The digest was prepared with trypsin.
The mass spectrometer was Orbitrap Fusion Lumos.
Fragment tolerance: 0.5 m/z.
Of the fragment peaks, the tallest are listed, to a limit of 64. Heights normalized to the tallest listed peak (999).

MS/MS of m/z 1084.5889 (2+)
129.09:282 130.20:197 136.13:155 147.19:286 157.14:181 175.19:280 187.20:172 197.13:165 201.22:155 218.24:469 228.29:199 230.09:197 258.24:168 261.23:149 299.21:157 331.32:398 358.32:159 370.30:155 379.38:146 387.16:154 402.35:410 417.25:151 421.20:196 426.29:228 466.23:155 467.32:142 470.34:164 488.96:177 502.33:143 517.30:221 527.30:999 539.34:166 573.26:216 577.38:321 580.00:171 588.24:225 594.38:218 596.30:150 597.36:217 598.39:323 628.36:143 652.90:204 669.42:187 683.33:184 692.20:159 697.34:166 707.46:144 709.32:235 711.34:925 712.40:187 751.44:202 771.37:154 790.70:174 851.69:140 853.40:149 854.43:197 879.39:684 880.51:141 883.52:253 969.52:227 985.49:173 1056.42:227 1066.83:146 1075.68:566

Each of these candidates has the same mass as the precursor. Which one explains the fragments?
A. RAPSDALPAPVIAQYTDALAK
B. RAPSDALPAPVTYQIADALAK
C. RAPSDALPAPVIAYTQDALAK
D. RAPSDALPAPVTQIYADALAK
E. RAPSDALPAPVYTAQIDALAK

Chosen: D (RAPSDALPAPVTQIYADALAK). b and y ions matched to peaks: 14 for A, 15 for B, 14 for C, 18 for D and 13 for E.

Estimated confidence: very high, 99%
Fragment ions:
* 129.09 = a_1 or y_1-H2O
* 136.13 = Imm-Y
* 147.19 = y_1
* 201.22 = y_2-NH3
* 218.24 = y_2
* 228.29 = b_2
* 331.32 = y_3
* 402.35 = y_4
* 517.30 = y_5
* 527.30 = b_5
* 598.39 = b_6
* 711.34 = b_7
* 712.40 = b_7 isotope
* 751.44 = y_7
* 879.39 = y_17++ or b_9